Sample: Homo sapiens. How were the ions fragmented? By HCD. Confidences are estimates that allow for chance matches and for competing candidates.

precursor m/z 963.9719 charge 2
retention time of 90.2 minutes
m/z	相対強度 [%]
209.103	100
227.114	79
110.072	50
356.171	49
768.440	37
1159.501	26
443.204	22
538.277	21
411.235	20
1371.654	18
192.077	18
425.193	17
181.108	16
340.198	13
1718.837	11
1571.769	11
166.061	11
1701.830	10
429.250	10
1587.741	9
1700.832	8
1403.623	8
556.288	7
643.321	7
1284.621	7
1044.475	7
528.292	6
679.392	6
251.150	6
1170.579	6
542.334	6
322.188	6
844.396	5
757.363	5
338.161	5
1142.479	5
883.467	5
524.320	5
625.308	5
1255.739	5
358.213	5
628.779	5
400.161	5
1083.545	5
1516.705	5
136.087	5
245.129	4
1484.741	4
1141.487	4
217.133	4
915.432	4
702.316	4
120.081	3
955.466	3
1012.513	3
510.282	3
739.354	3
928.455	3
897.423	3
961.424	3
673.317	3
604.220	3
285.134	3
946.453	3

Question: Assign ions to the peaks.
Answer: y2 (227.11); y3 (340.20); y4 (411.24); y5 (524.32); y7 (768.44); y8 (883.47); y9 (1012.51); y10 (1083.55); y11 (1170.58); y12 (1284.62); y13 (1371.65); y14 (1484.74); y15 (1571.77); y16 (1718.84); y17++ (928.46); b2 (209.10); b3 (356.17); b4 (443.20); b5 (556.29); b6 (643.32); b7 (757.36); b8 (844.40); b9 (915.43); b10 (1044.48); b11 (1159.50); b12++ (628.78); b13 (1403.62); b13++ (702.32); b14 (1516.71); b15 (1587.74); b16 (1700.83); y3-H2O (322.19); b3-H2O (338.16); b4-H2O (425.19); b5-H2O (538.28); b6-H2O (625.31); b7-H2O (739.35); b9-H2O (897.42); b11-H2O (1141.49); b11-NH3 (1142.48); a2 (181.11); a5 (528.29); parent-NH3++ (955.47); internal PF-CO (217.13); internal PF (245.13); internal IH (251.15); internal HF (285.13); internal PFI (358.21); internal PFIA (429.25); internal PFIAI (542.33); internal PFIAIH (679.39); imm(H) (110.07); imm(F) (120.08); b16 isotope (1701.83)

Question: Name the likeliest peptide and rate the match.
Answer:
- AHFSISNSAEDPFIAIHA, very high, 99%

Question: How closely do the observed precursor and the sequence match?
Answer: With a calculated m/z of 963.9709, the error comes to +1.1 ppm.

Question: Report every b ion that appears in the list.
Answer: b2, b3, b4, b5, b6, b7, b8, b9, b10, b11, b12, b13, b14, b15 and b16.

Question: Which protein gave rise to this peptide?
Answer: Pancreatic alpha-amylase (AMY2A, P04746), residues 490 to 507 (other genes whose proteins hold it: 4).

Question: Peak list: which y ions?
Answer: y2, y3, y4, y5, y7, y8, y9, y10, y11, y12, y13, y14, y15, y16 and y17.